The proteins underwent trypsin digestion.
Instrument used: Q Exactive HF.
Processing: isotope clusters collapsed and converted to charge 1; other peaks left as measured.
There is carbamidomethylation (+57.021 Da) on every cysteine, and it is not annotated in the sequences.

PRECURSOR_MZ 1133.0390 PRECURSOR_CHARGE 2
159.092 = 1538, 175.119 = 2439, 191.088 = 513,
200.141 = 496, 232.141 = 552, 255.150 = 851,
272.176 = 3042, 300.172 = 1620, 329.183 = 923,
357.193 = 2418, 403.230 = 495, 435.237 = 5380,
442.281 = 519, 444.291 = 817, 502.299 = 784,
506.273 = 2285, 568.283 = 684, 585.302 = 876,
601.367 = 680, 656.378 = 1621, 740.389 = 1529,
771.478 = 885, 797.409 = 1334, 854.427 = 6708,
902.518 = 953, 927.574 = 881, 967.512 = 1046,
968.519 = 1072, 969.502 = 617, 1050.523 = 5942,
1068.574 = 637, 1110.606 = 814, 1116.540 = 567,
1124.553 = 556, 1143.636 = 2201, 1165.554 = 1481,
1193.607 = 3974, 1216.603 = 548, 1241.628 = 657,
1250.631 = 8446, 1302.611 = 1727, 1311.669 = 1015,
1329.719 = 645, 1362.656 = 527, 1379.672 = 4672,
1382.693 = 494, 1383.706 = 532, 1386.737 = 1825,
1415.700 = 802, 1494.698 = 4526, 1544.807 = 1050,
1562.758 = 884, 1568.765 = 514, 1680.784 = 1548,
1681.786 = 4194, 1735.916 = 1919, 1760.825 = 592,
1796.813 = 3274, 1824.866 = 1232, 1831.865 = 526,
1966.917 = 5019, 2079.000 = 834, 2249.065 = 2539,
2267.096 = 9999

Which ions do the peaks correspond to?
y(1) +R (175.119); y(3) +PY (435.237); y(4) +A (506.273); y(6) +PH (740.389); y(7) +G (797.409); y(8) +G (854.427); y(9) +I (967.512); y(11) +PE (1193.607); y(12) +G (1250.631); y(13) +E (1379.672); y(14) +D (1494.698); y(15) +W (1680.784); y(19) (2079.000); b(2) +WL (300.172); b(3) +G (357.193); b(5) +LD (585.302); y(13)-NH3 (1362.656); a(2) (272.176); imm W (159.092); y(9) iso1 (968.519)

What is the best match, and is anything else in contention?
WLGLDWDEGPEIGGPHAPYR - 99%

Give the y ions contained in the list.
y1, y3, y4, y6, y7, y8, y9, y11, y12, y13, y14, y15 and y19.

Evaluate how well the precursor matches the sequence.
That is an error of -0.7 ppm, since the calculated m/z is 1133.0398.

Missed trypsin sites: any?
Missed sites: 0.

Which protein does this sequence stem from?
Glutamate--tRNA ligase (gltX, A0ABY3YZH6), residues 67 to 86.